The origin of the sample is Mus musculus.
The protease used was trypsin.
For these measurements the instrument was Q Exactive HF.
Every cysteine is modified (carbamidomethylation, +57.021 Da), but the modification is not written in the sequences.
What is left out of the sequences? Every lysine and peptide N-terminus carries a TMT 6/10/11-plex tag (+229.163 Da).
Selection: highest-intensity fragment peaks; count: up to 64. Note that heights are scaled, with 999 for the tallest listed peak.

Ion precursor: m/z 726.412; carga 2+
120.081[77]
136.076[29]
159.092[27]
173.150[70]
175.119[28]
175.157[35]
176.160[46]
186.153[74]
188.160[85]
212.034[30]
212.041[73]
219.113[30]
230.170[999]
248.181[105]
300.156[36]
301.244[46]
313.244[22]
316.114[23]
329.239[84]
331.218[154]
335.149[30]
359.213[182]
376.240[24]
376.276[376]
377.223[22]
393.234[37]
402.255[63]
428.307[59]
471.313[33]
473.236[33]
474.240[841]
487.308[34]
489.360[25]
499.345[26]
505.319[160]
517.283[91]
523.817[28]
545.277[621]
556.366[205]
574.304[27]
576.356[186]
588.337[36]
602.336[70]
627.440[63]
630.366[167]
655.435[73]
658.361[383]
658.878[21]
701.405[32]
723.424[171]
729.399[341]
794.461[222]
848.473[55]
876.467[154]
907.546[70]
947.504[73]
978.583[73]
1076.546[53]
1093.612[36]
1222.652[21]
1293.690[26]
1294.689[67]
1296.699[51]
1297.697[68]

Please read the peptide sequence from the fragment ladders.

The precursor, m/z 726.412 with charge state 2+, has neutral mass 1450.809 Da.

y series (read from the C-terminus; start 19.018, water plus a proton):
y1 376.276: +357.258 = K(+229.16)
y2 505.319: +129.043 = E
y3 576.356: +71.037 = A
y4 723.424: +147.068 = F
y5 794.461: +71.037 = A
y6 907.546: +113.085 = L/I
y7 978.583: +71.037 = A
y8 1093.612: +115.029 = D
From the last y ion to the intact peptide (MH+): 358.20 = E with the terminal +229.16

Take a proton (1.007) as the start and read the b series from the N-terminus:
b1 359.213: +358.206 = E with the terminal +229.16
b2 474.240: +115.027 = D
b3 545.277: +71.037 = A
b4 658.361: +113.084 = L/I
b5 729.399: +71.038 = A
b6 876.467: +147.068 = F
b7 947.504: +71.037 = A
b8 1076.546: +129.042 = E
From the last b ion to the whole peptide (MH+ - H2O): 357.26 = K(+229.16)

The matched peptide is EDAIAFAEK, calculated mass 1450.807 Da. Telling L from I takes more than these masses.

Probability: 99%
What each peak is: imm. F 120.081; internal-AF 219.113; cleaved tag 230.170; internal-DAI 300.156; a1 331.218; b1 359.213; y1 376.276; b2 474.240; y2-H2O 487.308; y2 505.319; a3 517.283; b3 545.277; y3 576.356; a4 630.366; b4 658.361; a5 701.405; y4 723.424; b5 729.399; y5 794.461; a6 848.473; b6 876.467; y6 907.546; b7 947.504; y7 978.583; b8 1076.546; y8 1093.612